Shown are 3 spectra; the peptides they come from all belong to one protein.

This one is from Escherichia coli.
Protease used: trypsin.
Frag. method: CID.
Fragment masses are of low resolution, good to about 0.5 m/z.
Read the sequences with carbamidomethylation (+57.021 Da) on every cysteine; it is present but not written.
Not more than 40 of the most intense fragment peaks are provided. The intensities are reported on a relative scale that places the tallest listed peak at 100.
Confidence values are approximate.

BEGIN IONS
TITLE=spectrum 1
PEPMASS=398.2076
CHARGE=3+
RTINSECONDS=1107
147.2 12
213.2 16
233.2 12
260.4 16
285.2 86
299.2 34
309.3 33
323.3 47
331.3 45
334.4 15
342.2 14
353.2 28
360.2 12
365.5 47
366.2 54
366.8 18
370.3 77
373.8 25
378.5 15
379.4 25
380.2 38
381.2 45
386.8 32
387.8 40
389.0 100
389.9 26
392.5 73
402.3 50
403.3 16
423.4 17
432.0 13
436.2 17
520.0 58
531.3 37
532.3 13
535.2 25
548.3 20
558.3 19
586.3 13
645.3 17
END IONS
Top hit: GPAHGGANEAALK
How sure: very high, 99%
Fragment ions: 147.2 (y1+), 260.4 (y2+), 323.3 (y6++ or y10+++), 331.3 (y3+), 392.5 (p-H2O+++), 402.3 (y4+), 403.3 (y4+ iso1), 432.0 (b10++), 520.0 (y11++), 531.3 (y5+), 532.3 (y5+ iso1), 548.3 (b7+), 645.3 (y6+)

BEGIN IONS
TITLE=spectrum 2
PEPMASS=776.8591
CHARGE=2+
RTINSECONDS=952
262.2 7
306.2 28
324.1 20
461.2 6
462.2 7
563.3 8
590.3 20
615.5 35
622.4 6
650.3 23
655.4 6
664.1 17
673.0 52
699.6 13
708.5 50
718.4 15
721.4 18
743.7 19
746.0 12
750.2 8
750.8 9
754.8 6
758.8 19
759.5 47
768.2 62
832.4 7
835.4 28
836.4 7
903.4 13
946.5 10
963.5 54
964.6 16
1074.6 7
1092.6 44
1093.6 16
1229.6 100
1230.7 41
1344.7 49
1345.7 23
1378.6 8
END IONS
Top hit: HADHEQNASTSTVR
How sure: very high, 99%
Fragment ions: 306.2 (b3-H2O+), 324.1 (b3+), 461.2 (b4+), 462.2 (y4+), 563.3 (y5+), 590.3 (b5+), 615.5 (y11++), 650.3 (y6+), 664.1 (y12-H2O++), 673.0 (y12++), 699.6 (y13-H2O++), 708.5 (y13++), 718.4 (b6+), 721.4 (y7+), 768.2 (p-H2O++), 832.4 (b7+), 835.4 (y8+), 836.4 (y8+ iso1), 903.4 (b8+), 946.5 (y9-NH3+), 963.5 (y9+), 964.6 (y9+ iso1), 1074.6 (y10-H2O+), 1092.6 (y10+), 1093.6 (y10+ iso1), 1229.6 (y11+), 1230.7 (y11+ iso1), 1344.7 (y12+), 1345.7 (y12+ iso1), 1378.6 (b13+)

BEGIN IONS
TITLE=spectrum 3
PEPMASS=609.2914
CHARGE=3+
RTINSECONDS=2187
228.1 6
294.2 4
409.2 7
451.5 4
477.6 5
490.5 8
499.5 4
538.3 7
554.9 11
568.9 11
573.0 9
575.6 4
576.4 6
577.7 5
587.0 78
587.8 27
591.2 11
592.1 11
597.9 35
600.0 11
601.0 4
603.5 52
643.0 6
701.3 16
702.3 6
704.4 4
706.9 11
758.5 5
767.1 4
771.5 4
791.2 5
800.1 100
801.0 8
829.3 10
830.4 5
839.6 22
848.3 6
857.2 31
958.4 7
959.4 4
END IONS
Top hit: LNGEKPTQEQYDEFK
How sure: very high, 99%
Fragment ions: 228.1 (b2+), 294.2 (y2+), 499.5 (b9++), 538.3 (y4+), 603.5 (p-H2O+++), 643.0 (y10++), 701.3 (y5+), 706.9 (y11++), 771.5 (y12++), 800.1 (y13++), 829.3 (y6+), 830.4 (y6+ iso1), 857.2 (y14++), 958.4 (y7+), 959.4 (y7+ iso1)

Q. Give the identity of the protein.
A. Citrate synthase (gltA, P0ABH7).

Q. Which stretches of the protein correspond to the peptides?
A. LNGEKPTQEQYDEFK (91-105), HADHEQNASTSTVR (227-240), GPAHGGANEAALK (262-274).

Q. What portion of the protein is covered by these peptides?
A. 10% coverage, from 42 of 427 residues.